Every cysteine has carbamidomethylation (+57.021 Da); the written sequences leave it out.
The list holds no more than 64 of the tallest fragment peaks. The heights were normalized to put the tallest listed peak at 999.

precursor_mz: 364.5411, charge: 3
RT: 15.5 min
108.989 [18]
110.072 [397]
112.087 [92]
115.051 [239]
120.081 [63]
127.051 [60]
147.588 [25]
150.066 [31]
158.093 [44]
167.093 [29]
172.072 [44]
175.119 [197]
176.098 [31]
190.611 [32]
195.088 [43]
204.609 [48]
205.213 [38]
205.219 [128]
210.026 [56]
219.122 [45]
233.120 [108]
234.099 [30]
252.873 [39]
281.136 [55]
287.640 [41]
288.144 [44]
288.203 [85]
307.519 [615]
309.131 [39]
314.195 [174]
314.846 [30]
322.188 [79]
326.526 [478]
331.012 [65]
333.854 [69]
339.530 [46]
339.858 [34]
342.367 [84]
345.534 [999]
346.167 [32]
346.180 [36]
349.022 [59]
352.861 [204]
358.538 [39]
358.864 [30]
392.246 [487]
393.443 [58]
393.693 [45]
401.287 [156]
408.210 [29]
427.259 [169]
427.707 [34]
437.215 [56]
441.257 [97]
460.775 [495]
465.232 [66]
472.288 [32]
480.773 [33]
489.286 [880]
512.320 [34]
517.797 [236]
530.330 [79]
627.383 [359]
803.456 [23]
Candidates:
1) GGGHRPELLR 99%
Chemical formula: C46H78N18O13 | Monoisotopic mass: 1090.5996 Da | Precursor error: +1.7 ppm | Matched intensity: 77% | From protein: Structure-specific endonuclease subunit MUS81 (MUS81, Q96NY9) | Protein's organism: Homo sapiens | Neutral mass: 1090.601 Da | Order taken from the database: none
Peak identities:
| m/z | ion |
|---|---|
| 175.12 | y1 |
| 288.20 | y2 |
| 401.29 | y3 |
| 530.33 | y4 |
| 627.38 | y5 |
| 314.20 | y5²⁺ |
| 392.25 | y6²⁺ |
| 460.78 | y7²⁺ |
| 307.52 | y7³⁺ |
| 489.29 | y8²⁺ |
| 326.53 | y8³⁺ |
| 517.80 | y9²⁺ |
| 345.53 | y9³⁺ |
| 115.05 | b2 |
| 172.07 | b3 |
| 309.13 | b4 |
| 465.23 | b5 |
| 233.12 | b5²⁺ |
| 346.17 | b7²⁺ |
| 158.09 | y1-NH3 |
| 512.32 | y4-H2O |
| 480.77 | y8-NH3²⁺ |
| 281.14 | a4 |
| 358.54 | precursor-H2O³⁺ |
| 358.86 | precursor-NH3³⁺ |
| 167.09 | int(GH-CO) |
| 195.09 | int(GH) |
| 408.21 | int(GGHR) |
| 110.07 | imm. H |
| 112.09 | imm. R-NH3 |

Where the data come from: The sample was taken from Homo sapiens. The sample: strain: U2OS; material: cells; method: Q Exactive HF; fraction: F4. Proteolytic enzyme: trypsin. Fragmentation by HCD.